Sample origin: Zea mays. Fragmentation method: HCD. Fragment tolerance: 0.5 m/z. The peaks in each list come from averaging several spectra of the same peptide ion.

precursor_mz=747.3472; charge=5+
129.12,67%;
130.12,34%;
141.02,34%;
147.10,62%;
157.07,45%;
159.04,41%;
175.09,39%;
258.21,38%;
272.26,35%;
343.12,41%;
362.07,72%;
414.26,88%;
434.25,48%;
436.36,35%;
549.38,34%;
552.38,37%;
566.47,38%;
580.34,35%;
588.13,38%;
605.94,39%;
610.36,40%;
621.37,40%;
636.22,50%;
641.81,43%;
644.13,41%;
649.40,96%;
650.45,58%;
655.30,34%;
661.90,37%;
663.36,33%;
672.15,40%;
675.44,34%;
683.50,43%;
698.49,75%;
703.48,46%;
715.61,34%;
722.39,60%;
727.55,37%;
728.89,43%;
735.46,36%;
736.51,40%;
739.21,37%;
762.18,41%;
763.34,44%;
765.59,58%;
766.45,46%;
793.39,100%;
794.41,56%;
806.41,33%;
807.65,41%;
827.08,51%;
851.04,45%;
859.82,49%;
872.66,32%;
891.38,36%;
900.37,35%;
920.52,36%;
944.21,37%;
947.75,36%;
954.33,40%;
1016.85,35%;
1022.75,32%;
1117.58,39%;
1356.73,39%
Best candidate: RGEAPAT(ph)GAPPT(ph)PQ(deam)AHHQHHHPAAPTIAVSDSSLK (70%) / RGEAPAT(ph)GAPPT(ph)PQAHHQ(deam)HHHPAAPTIAVSDSSLK (20%)
The fragments leave the site open.
Labelled peaks (top candidate): 129.12: a1 or y1-H2O, 147.10: y1, 343.12: b3, 414.26: b4, 434.25: y4, 549.38: y5, 636.22: y6, 722.39: b8-H3PO4, 727.55: parent-H3PO4^5+, 735.46: y7, 763.34: b7, 793.39: b9-H3PO4, 794.41: b9-H3PO4 isotope, 806.41: y8, 891.38: b9, 1117.58: y11, 1356.73: y14